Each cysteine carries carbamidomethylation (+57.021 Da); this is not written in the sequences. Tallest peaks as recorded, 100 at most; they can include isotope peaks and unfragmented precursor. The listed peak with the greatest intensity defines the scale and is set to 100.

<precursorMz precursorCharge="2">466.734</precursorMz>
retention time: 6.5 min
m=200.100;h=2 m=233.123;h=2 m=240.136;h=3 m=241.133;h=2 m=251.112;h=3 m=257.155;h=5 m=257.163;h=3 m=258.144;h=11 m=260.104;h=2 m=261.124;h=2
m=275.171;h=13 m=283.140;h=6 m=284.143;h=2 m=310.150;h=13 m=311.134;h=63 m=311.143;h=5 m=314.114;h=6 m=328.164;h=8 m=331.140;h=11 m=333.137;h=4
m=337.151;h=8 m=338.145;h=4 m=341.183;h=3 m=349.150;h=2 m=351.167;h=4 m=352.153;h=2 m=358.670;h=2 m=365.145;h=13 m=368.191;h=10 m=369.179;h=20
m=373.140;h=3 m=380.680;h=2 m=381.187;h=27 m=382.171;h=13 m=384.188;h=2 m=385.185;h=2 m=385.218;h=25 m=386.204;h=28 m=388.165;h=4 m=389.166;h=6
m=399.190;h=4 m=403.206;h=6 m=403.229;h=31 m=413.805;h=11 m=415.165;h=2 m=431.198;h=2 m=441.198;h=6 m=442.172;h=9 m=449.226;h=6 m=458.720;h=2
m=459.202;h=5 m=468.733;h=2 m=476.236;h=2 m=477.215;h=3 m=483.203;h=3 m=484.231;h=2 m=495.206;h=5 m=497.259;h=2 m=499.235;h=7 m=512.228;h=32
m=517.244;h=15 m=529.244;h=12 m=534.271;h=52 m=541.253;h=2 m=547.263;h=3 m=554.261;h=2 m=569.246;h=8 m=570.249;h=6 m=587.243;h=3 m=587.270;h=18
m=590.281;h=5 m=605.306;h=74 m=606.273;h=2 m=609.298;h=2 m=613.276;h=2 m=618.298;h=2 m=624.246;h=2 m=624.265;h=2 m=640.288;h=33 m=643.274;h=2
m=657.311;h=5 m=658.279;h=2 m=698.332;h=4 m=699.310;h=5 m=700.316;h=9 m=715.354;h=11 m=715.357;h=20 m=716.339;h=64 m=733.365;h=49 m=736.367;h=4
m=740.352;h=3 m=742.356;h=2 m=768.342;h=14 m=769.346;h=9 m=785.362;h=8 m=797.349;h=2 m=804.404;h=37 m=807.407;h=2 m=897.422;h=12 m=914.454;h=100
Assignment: QAQAMQQK 99%
Modifications: none | Molecular formula: C37H65N13O13S | Calculated monoisotopic mass: 931.4546 Da | Share of listed intensity explained: 58% | Cleavages seen: 6 of 7 | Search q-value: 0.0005 | Protein match: Nucleoid-associated protein CCNA_00269 (CCNA_00269, B8GYD9) | Protein positions: 10-17 | Order not fixed by the main ion series: Q7-K8
Assignments:
200.100: b2
257.163: y2-H2O
258.144: y2-NH3
260.104: internal MQ
275.171: y2
310.150: b3-H2O
311.134: b3-NH3
328.164: b3
358.670: y6-NH3(2+)
381.187: b4-H2O
382.171: b4-NH3
385.218: y3-H2O
386.204: y3-NH3
388.165: internal MQQ
403.229: y3
459.202: internal QAMQ
512.228: b5-H2O
517.244: y4-NH3
534.271: y4
605.306: y5
640.288: b6-H2O
716.339: y6-NH3
733.365: y6
768.342: b7-H2O
769.346: b7-H2O isotope
804.404: y7

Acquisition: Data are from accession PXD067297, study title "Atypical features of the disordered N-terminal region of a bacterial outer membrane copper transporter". Derived from Caulobacter vibrioides NA1000. Recorded for this sample: strain: NA1000; medium: PYE. Protease for the digest: trypsin. MS instrument: timsTOF Pro.